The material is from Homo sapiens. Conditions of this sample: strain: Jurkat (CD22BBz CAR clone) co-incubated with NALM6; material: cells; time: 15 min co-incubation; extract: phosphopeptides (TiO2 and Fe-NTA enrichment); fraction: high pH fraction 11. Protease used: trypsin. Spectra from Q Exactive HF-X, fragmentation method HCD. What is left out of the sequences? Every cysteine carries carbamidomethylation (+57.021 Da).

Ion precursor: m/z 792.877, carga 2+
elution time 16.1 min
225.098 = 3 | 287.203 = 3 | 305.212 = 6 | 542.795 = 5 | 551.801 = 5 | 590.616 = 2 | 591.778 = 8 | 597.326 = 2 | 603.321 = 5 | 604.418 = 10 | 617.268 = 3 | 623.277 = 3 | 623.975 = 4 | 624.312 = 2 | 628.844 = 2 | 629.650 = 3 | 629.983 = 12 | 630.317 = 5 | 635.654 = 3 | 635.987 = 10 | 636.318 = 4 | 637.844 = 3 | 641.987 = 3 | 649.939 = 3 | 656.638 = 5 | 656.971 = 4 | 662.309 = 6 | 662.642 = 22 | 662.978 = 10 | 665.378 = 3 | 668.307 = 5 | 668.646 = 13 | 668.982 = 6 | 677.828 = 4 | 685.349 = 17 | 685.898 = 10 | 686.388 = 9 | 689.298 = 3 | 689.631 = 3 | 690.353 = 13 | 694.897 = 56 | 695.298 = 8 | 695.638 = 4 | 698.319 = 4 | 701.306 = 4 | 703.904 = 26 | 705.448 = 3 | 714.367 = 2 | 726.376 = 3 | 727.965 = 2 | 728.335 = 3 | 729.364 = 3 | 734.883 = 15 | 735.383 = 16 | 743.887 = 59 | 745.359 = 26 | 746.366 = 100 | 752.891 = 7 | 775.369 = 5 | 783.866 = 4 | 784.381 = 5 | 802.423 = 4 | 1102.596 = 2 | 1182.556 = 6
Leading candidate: SHS[+79.9663]AGR[+6.0201]TPGR[+6.0201]T[+79.9663]PGK[+4.0251]
Probability correct: 0.30
Close rivals: S[+79.9663]HSAGR[+6.0201]TPGR[+6.0201]T[+79.9663]PGK[+4.0251], probability 0.20; SHSAGR[+6.0201]T[+79.9663]PGR[+6.0201]T[+79.9663]PGK[+4.0251], probability 0.20
The peaks do not settle the modification site.
Measured neutral mass: 1583.739 Da
Marked peaks, taking the likeliest candidate:
- b2, 225.10
- y3-H2O, 287.20
- y3, 305.21
- b11-H3PO4(2+), 591.78
- y11(2+), 597.33
- b7-H3PO4, 685.35
- b12(2+), 689.30
- precursor-H3PO4(2+), 743.89
- precursor-H2O(2+), 783.87
- y7, 802.42
- b11-H3PO4, 1182.56